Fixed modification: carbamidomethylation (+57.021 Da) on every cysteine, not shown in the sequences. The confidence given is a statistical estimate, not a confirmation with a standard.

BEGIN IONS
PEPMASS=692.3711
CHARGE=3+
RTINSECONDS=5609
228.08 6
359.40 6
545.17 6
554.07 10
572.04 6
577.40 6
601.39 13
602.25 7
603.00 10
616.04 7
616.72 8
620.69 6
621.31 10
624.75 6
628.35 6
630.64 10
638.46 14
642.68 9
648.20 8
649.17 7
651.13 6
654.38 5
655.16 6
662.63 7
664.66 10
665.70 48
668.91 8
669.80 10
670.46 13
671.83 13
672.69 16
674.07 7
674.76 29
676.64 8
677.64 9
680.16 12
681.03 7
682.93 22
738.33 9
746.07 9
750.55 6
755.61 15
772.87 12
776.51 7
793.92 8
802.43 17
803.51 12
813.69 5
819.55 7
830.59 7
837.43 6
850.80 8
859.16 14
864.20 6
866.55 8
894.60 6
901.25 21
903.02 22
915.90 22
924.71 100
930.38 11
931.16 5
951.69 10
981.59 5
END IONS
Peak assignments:
359.40 y3 +IAR
630.64 y10 2+
819.55 y14 2+
924.71 y16 2+ +PI
930.38 b9
802.43 b14 2+
859.16 b15 2+ +L
601.39 y5 or b5
738.33 y13 2+ or b13 2+
Proposed peptide: VQPIYGGTNEIMK[Carbamyl]ELIAR
Confidence: 0.90
PTMs: carbamylation on K13
Monoisotopic mass: 2074.0881 Da
Cleavages seen: 6 of 17
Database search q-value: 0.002
Protein match: Long-chain specific acyl-CoA dehydrogenase, mitochondrial (Acadl, P51174)
Species: Mus musculus

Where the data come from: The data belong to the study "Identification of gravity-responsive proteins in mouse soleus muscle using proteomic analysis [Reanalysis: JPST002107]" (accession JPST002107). Taxonomy: Mus musculus. Digestion enzyme: trypsin. Mass spectrometer LTQ Orbitrap Elite, fragmentation CID. Fragment m/z values are accurate only to about 0.5.